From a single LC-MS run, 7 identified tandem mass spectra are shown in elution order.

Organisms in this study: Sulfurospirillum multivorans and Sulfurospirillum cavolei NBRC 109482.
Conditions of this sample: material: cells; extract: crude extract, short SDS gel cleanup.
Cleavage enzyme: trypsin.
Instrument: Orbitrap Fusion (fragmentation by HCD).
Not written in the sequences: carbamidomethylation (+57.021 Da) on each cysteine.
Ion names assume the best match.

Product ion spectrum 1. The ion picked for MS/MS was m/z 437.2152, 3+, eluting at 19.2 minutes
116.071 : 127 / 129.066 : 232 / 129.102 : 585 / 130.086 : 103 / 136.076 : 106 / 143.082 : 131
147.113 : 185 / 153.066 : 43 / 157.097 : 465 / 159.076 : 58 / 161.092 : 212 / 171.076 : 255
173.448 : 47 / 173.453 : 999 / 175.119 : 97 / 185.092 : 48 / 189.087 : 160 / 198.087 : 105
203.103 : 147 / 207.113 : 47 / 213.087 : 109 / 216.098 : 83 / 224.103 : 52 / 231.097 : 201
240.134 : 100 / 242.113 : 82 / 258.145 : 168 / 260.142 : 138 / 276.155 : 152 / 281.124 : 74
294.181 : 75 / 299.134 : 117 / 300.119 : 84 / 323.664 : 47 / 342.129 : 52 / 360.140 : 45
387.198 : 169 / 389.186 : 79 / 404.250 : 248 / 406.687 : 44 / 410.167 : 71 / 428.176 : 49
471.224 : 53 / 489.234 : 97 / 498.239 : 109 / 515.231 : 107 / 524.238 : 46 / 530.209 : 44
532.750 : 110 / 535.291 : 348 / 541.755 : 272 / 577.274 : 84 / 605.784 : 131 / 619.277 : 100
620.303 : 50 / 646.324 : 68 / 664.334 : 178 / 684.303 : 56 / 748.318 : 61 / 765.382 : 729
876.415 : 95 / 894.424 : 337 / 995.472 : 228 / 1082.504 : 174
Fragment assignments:
m/z 147.113: y1 +K
m/z 276.155: y2 +E
m/z 404.250: y3 +K
m/z 535.291: y4 +M
m/z 664.334: y5 +E
m/z 765.382: y6 +T
m/z 894.424: y7 +E
m/z 995.472: y8 +T
m/z 498.239: y8++
m/z 1082.504: y9 +S
m/z 541.755: y9++
m/z 577.274: y10++ +A
m/z 605.784: y11++ +G
m/z 157.097: b2 +VG
m/z 130.086: y1-NH3
m/z 258.145: y2-H2O
m/z 646.324: y5-H2O
m/z 323.664: y5-H2O++
m/z 876.415: y7-H2O
m/z 489.234: y8-H2O++
m/z 532.750: y9-H2O++
m/z 129.102: a2
m/z 129.066: internal GA
m/z 159.076: internal AS
m/z 161.092: internal ST-CO
m/z 171.076: internal ST-H2O
m/z 189.087: internal ST
m/z 198.087: internal GAS-H2O
m/z 203.103: internal TE-CO
m/z 213.087: internal TE-H2O
m/z 216.098: internal GAS
m/z 231.097: internal TE
m/z 260.142: internal MK
m/z 342.129: internal ETE-H2O
m/z 360.140: internal ETE
m/z 389.186: internal EMK
Likeliest peptide: VGASTETEMKEK (0.99)

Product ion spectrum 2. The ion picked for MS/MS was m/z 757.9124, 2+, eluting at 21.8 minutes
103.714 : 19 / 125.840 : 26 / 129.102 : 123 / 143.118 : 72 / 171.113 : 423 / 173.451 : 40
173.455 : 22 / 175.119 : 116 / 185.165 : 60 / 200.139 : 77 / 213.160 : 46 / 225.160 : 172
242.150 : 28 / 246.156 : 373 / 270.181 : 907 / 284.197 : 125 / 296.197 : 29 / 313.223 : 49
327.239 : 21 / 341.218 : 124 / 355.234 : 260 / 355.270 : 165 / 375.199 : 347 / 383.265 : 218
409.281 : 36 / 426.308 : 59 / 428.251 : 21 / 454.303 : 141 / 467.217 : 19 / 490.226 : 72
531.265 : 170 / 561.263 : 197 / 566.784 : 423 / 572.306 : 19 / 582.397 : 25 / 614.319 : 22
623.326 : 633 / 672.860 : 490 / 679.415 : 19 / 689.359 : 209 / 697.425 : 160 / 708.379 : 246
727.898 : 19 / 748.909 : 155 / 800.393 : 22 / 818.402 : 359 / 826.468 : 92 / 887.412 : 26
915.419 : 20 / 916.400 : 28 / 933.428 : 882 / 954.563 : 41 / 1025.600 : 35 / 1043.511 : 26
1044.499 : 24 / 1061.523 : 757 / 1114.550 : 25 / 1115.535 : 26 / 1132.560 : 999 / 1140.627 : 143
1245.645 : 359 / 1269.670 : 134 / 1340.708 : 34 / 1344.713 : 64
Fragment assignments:
m/z 175.119: y1 +R
m/z 246.156: y2 +A
m/z 375.199: y3 +E
m/z 490.226: y4 +D
m/z 561.263: y5 +A
m/z 689.359: y6 +K
m/z 818.402: y7 +E
m/z 933.428: y8 +D
m/z 467.217: y8++
m/z 1061.523: y9 +K
m/z 531.265: y9++
m/z 1132.560: y10 +A
m/z 566.784: y10++
m/z 1245.645: y11 +I
m/z 623.326: y11++
m/z 1344.713: y12 +V
m/z 672.860: y12++
m/z 708.379: y13++ +A
m/z 171.113: b2 +VA
m/z 270.181: b3 +V
m/z 383.265: b4 +I
m/z 454.303: b5 +A
m/z 582.397: b6 +K
m/z 697.425: b7 +D
m/z 826.468: b8 +E
m/z 954.563: b9 +K
m/z 1025.600: b10 +A
m/z 1140.627: b11 +D
m/z 1269.670: b12 +E
m/z 1340.708: b13 +A
m/z 800.393: y7-H2O
m/z 915.419: y8-H2O
m/z 916.400: y8-NH3
m/z 1043.511: y9-H2O
m/z 1044.499: y9-NH3
m/z 1114.550: y10-H2O
m/z 1115.535: y10-NH3
m/z 614.319: y11-H2O++
m/z 679.415: b7-H2O
m/z 143.118: a2
m/z 355.270: a4
m/z 426.308: a5
m/z 748.909: prec-H2O++
m/z 185.165: internal VI-CO
m/z 200.139: internal AK
m/z 213.160: internal VI
m/z 284.197: internal AVI
m/z 313.223: internal IAK
m/z 355.234: internal AVIA
m/z 428.251: internal IAKD
Likeliest peptide: VAVIAKDEKADEAR (0.99)

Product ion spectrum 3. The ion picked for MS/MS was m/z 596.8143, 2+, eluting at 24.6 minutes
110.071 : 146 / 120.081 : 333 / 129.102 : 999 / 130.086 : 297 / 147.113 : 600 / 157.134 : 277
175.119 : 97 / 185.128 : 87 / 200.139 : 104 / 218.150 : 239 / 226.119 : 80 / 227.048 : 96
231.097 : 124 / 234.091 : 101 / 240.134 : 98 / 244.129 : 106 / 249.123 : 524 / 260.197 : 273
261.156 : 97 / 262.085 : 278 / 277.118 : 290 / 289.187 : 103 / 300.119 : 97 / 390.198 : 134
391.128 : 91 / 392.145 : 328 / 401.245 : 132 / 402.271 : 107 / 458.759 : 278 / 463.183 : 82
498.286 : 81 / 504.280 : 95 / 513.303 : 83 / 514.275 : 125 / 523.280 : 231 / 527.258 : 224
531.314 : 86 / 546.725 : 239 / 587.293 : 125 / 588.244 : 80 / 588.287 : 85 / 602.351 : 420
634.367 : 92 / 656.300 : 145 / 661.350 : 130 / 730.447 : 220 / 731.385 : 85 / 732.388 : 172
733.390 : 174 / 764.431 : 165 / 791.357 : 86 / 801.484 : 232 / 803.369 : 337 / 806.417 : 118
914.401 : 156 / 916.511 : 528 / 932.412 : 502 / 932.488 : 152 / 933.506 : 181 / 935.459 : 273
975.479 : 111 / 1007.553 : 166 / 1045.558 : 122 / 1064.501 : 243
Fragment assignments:
m/z 147.113: y1 +K
m/z 218.150: y2 +A
m/z 289.187: y3 +A
m/z 402.271: y4 +L
m/z 531.314: y5 +E
m/z 602.351: y6 +A
m/z 730.447: y7 +K
m/z 801.484: y8 +A
m/z 401.245: y8++
m/z 916.511: y9 +D
m/z 458.759: y9++
m/z 1045.558: y10 +E
m/z 523.280: y10++
m/z 277.118: b2 +FE
m/z 392.145: b3 +D
m/z 463.183: b4 +A
m/z 791.357: b7 +KAE
m/z 975.479: b9 +LA
m/z 129.102: y1-H2O
m/z 130.086: y1-NH3
m/z 200.139: y2-H2O
m/z 513.303: y5-H2O
m/z 514.275: y10-H2O++
m/z 249.123: a2
m/z 157.134: internal LA-CO
m/z 185.128: internal LA
m/z 120.081: imm(F)
Likeliest peptide: FEDAKAELAAK (0.99)
Probable co-eluting peptide: KEEGDQAFLR (2+, m/z 596.80): y1 175.119, y5 634.367, y7 806.417, y8 935.459, y9 1064.501

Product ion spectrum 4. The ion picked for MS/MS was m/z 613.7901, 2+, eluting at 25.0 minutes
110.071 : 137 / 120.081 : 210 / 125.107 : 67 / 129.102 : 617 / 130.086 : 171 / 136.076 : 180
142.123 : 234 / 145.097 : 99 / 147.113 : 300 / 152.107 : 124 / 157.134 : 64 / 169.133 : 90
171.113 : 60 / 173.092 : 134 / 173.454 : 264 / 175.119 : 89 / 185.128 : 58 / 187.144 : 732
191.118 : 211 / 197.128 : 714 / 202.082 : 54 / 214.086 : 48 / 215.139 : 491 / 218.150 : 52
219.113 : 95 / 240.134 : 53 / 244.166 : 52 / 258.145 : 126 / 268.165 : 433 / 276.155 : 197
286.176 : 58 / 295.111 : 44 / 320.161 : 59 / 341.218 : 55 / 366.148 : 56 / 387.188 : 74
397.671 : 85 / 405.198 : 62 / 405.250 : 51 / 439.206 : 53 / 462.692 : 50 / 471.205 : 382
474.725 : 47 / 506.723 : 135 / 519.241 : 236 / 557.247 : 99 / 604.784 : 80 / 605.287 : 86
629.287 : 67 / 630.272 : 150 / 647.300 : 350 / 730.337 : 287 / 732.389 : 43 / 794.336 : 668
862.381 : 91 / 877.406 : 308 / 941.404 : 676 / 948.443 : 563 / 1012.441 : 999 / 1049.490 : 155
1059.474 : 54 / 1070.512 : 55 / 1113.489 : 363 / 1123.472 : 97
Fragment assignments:
m/z 147.113: y1 +K
m/z 276.155: y2 +E
m/z 405.198: y3 +E
m/z 519.241: y4 +N
m/z 647.300: y5 +Q
m/z 794.336: y6 +M[Oxidation]
m/z 397.671: y6++
m/z 941.404: y7 +F
m/z 471.205: y7++
m/z 1012.441: y8 +A
m/z 506.723: y8++
m/z 1113.489: y9 +T
m/z 557.247: y9++
m/z 215.139: b2 +LT
m/z 286.176: b3 +A
m/z 129.102: y1-H2O
m/z 130.086: y1-NH3
m/z 258.145: y2-H2O
m/z 387.188: y3-H2O
m/z 629.287: y5-H2O
m/z 630.272: y5-NH3
m/z 730.337: y6-CH4SO
m/z 877.406: y7-CH4SO
m/z 439.206: y7-CH4SO++
m/z 462.692: y7-NH3++
m/z 948.443: y8-CH4SO
m/z 474.725: y8-CH4SO++
m/z 1049.490: y9-CH4SO
m/z 197.128: b2-H2O
m/z 268.165: b3-H2O
m/z 187.144: a2
m/z 604.784: prec-H2O++
m/z 145.097: internal TA-CO
m/z 173.092: internal TA
m/z 191.118: internal AF-CO
m/z 219.113: internal AF
m/z 295.111: internal FM[Oxidation]
m/z 320.161: internal TAF
m/z 366.148: internal AFM[Oxidation]
m/z 120.081: imm(F)
m/z 605.287: prec-H2O++ 13C
Likeliest peptide: LTAFM[Oxidation]QNEEK (0.99)

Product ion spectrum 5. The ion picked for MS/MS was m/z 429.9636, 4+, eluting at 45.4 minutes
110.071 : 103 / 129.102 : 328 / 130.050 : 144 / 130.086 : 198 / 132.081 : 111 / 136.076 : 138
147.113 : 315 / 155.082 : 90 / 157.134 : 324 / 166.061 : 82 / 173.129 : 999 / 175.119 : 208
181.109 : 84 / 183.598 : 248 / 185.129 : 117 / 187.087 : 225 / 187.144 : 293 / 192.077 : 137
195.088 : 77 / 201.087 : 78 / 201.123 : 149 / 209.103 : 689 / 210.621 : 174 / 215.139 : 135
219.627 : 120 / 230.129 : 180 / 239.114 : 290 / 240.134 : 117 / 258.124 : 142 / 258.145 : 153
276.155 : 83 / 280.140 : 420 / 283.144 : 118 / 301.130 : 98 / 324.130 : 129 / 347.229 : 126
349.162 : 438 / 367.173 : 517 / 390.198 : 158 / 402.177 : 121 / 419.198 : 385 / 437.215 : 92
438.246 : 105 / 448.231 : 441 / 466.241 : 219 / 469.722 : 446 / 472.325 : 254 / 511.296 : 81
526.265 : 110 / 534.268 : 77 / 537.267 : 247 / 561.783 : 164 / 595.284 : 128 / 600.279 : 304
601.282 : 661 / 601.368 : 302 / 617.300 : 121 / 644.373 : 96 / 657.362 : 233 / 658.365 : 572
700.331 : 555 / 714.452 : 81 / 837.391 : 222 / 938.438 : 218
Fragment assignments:
m/z 147.113: y1 +K
m/z 276.155: y2 +E
m/z 390.198: y3 +N
m/z 537.267: y4 +F
m/z 700.331: y5 +Y
m/z 837.391: y6 +H
m/z 419.198: y6++
m/z 938.438: y7 +T
m/z 469.722: y7++
m/z 526.265: y8++ +I
m/z 561.783: y9++ +A
m/z 209.103: b2 +AH
m/z 280.140: b3 +A
m/z 367.173: b4 +S
m/z 466.241: b5 +V
m/z 595.284: b6 +E
m/z 129.102: y1-H2O
m/z 130.086: y1-NH3
m/z 258.145: y2-H2O
m/z 187.087: y3-NH3++
m/z 617.300: y10-H2O++
m/z 349.162: b4-H2O
m/z 448.231: b5-H2O
m/z 181.109: a2
m/z 438.246: a5
m/z 157.134: internal AI-CO
m/z 185.129: internal AI
m/z 187.144: internal IT-CO
m/z 201.087: internal EA
m/z 215.139: internal IT
m/z 239.114: internal TH
m/z 301.130: internal HY
m/z 402.177: internal THY
m/z 110.071: imm(H)
m/z 136.076: imm(Y)
Likeliest peptide: AHASVEAITHYFNEK (0.99)

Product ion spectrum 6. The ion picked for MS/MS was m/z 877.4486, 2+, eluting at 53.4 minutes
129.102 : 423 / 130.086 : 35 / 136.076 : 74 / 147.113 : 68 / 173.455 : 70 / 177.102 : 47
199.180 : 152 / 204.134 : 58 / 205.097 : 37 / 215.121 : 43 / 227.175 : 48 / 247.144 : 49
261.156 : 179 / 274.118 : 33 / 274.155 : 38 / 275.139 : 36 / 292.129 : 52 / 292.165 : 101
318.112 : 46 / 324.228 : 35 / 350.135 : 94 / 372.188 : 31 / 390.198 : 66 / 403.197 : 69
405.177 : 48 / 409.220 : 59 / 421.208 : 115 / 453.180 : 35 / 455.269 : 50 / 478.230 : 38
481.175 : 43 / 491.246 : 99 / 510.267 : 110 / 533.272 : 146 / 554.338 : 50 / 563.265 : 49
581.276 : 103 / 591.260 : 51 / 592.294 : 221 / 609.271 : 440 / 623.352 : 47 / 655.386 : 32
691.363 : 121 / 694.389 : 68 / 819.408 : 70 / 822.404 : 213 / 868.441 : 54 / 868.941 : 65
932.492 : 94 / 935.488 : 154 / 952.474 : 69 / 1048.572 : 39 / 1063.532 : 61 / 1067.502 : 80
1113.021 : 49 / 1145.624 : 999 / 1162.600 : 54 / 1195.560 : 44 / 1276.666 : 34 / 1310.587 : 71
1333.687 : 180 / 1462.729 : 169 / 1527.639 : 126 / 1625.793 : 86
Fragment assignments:
m/z 147.113: y1 +K
m/z 204.134: y2 +G
m/z 261.156: y3 +G
m/z 390.198: y4 +E
m/z 491.246: y5 +T
m/z 592.294: y6 +T
m/z 691.363: y7 +V
m/z 822.404: y8 +M
m/z 935.488: y9 +I
m/z 1048.572: y10 +I
m/z 1145.624: y11 +P
m/z 1276.666: y12 +M
m/z 1333.687: y13 +G
m/z 1462.729: y14 +E
m/z 1625.793: y15 +Y
m/z 292.165: b2 +KY
m/z 421.208: b3 +E
m/z 478.230: b4 +G
m/z 609.271: b5 +M
m/z 819.408: b7 +PI
m/z 932.492: b8 +I
m/z 1063.532: b9 +M
m/z 1162.600: b10 +V
m/z 129.102: y1-H2O
m/z 130.086: y1-NH3
m/z 372.188: y4-H2O
m/z 274.155: b2-H2O
m/z 275.139: b2-NH3
m/z 403.197: b3-H2O
m/z 591.260: b5-H2O
m/z 581.276: a5
m/z 868.441: prec-H2O++
m/z 868.941: prec-NH3++
m/z 318.112: internal EGM
m/z 324.228: internal PII
m/z 350.135: internal YEG
m/z 455.269: internal MPII
m/z 481.175: internal YEGM
m/z 554.338: internal PIIMV
m/z 655.386: internal PIIMVT
m/z 136.076: imm(Y)
Likeliest peptide: KYEGMPIIMVTTEGGK (0.99)
Probable co-eluting peptide: LIGCDQDEEALTFSR (2+, m/z 877.41): b2 227.175, y3 409.220, y4 510.267, y5 623.352, y6 694.389, y8 952.474, y9 1067.502, y10 1195.560, y11 1310.587, y13 1527.639

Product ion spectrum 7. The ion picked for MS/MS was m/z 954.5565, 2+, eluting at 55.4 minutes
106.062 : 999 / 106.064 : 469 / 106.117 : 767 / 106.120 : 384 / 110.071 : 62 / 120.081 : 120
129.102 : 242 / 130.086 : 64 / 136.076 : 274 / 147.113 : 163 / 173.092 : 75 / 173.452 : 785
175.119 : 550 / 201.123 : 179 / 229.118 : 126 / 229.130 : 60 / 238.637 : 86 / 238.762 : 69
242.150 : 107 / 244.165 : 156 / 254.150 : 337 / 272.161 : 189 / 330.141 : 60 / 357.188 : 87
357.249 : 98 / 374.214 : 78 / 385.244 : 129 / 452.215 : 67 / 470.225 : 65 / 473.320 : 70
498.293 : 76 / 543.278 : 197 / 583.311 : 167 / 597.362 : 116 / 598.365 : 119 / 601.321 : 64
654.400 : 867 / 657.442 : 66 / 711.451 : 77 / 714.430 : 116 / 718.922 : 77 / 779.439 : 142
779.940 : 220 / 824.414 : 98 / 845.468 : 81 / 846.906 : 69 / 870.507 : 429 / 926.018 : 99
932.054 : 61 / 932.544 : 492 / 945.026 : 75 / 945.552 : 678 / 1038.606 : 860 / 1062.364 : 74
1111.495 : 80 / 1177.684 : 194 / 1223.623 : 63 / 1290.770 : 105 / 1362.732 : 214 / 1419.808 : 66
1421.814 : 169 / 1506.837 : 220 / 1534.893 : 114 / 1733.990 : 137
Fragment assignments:
m/z 175.119: y1 +R
m/z 374.214: y3 +QA
m/z 714.430: y7
m/z 1038.606: y10 +PQV
m/z 654.400: y12++ +IR
m/z 718.922: y13++ +E
m/z 173.092: b2 +AT
m/z 272.161: b3 +V
m/z 385.244: b4 +I
m/z 601.321: b6 +SE
m/z 870.507: b8 +IR
m/z 1421.814: b14
m/z 1534.893: b15 +I
m/z 1733.990: b17 +QA
m/z 229.130: y2-NH3
m/z 357.188: y3-NH3
m/z 1177.684: y11-NH3
m/z 1290.770: y12-NH3
m/z 1419.808: y13-NH3
m/z 1506.837: y14-NH3
m/z 254.150: b3-H2O
m/z 583.311: b6-H2O
m/z 244.165: a3
m/z 357.249: a4
m/z 945.552: prec-H2O++
m/z 201.123: internal TV
m/z 242.150: internal IQ
Likeliest peptide: ATVISEIRPQVGGIIQAR (0.99)